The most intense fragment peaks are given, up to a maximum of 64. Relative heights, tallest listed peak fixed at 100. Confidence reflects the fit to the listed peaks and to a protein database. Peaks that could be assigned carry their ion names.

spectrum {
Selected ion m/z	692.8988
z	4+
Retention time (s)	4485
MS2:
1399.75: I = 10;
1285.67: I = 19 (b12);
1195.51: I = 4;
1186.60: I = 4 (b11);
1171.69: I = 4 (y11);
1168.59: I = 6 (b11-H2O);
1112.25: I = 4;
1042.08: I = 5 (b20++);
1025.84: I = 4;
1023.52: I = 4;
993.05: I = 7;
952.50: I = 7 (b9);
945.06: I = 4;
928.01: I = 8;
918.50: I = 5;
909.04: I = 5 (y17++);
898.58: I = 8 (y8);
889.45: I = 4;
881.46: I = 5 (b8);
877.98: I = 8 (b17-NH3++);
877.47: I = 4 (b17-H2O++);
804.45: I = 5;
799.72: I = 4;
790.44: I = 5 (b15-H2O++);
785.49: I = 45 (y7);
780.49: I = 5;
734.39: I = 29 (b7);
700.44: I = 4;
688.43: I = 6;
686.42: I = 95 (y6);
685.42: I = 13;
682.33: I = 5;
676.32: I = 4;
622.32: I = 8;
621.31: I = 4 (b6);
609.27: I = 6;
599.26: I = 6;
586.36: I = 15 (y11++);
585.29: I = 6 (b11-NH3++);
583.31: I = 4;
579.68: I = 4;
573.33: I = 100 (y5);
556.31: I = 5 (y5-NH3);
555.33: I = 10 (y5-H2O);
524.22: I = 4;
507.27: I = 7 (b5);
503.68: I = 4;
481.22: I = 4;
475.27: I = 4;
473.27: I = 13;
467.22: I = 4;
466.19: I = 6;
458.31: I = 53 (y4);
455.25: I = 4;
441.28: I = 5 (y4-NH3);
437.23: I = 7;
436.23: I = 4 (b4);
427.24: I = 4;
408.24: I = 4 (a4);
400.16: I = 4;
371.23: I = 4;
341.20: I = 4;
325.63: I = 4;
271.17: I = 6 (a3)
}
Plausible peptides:
1. NAIHANLFASFVLKASSVLVIDGLLR: secure, 99%
PTMs: none | Elemental formula: C128H210N34O34 | Calculated monoisotopic mass: 2767.5749 Da | Mass error: -3.2 ppm | Bonds covered: 14 of 25 | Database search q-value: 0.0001 | Protein match: Glucagon receptor (GCGR, P47871) | Species: Homo sapiens | Measured neutral mass: 2767.566 Da | Order not shown by the fragments: N1-H4, S10-F11, L13-A15, S16-V18, G23-R26

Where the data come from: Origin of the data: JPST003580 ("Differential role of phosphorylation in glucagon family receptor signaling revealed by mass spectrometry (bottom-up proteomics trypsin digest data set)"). Source species: Homo sapiens. Sample conditions: strain: FreeStyle 293-F; material: cells; treatment: vehicle (DMSO); time: 10 min. Proteolysis: trypsin.